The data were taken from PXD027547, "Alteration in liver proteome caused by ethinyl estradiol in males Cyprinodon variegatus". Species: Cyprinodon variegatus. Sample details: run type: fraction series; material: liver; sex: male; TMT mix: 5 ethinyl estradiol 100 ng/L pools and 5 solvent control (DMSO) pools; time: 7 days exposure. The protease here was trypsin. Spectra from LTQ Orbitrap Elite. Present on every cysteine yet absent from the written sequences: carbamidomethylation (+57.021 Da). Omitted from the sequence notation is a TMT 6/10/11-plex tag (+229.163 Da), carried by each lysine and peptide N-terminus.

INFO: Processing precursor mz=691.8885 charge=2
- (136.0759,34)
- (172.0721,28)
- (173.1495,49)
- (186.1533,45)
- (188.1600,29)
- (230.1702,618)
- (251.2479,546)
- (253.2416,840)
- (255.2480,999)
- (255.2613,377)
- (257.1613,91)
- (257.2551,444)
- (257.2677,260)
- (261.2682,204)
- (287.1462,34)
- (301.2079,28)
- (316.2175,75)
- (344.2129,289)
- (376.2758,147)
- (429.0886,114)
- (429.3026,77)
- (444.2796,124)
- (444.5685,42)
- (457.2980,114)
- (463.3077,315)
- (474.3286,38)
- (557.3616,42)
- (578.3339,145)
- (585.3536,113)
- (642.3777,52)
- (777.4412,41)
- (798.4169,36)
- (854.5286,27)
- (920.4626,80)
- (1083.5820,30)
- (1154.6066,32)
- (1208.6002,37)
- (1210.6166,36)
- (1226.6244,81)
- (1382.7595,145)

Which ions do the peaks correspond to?
- 376.2758: y1 +K
- 463.3077: y2 +S
- 578.3339: y3 +N[Deamidated]
- 798.4169: y5 +GY
- 344.2129: b1 +N
- 457.2980: b2 +L
- 585.3536: b3 +Q
- 642.3777: b4 +G
- 920.4626: b6 +YN[Deamidated]
- 316.2175: a1
- 429.3026: a2
- 557.3616: a3
- 1382.7595: prec
- 136.0759: imm Y
- 230.1702: intact tag

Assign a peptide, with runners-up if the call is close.
NLQGYN[Deamidated]SK - very strong

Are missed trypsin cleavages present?
No site was missed.